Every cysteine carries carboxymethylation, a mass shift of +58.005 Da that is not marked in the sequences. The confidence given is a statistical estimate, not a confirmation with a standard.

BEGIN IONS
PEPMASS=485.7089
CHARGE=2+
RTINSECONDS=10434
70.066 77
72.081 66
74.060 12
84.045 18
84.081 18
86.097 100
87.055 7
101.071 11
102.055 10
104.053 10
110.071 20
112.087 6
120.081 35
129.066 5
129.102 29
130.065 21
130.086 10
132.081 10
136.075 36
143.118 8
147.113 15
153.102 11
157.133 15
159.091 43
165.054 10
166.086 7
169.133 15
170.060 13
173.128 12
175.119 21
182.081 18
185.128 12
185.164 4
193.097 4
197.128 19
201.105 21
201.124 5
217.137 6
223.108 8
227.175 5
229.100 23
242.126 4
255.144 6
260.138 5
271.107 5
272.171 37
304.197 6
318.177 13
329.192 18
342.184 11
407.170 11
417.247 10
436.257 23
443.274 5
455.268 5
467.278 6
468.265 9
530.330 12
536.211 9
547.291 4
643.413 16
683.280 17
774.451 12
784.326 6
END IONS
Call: WTFEACR
Assignment confidence: 0.90
Competing matches: none
Molecular formula: C43H59N11O13S
Mass error: +1.8 ppm
Explained intensity: 19%
Backbone bonds with an ion: 5 of 6
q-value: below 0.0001
Precursor neutral mass: 969.403 Da
Order not shown by the fragments: A5-C6
Assigned peaks: 74.060: immonium T; 84.045: immonium E-H2O; 102.055: immonium E; 112.087: immonium R-NH3; 120.081: immonium F; 159.091: immonium W; 175.119: y1; 260.138: a2; 407.170: y3; 536.211: y4; 683.280: y5; 784.326: y6

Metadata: Organisms in this study: Callithrix jacchus and Mus musculus. Experimental condition: health: normal; time: adult; extract: postsynaptic density fraction. Digestion of the proteins employed trypsin. The mass spectrometer used was Q Exactive HF-X, with HCD as the fragmentation method.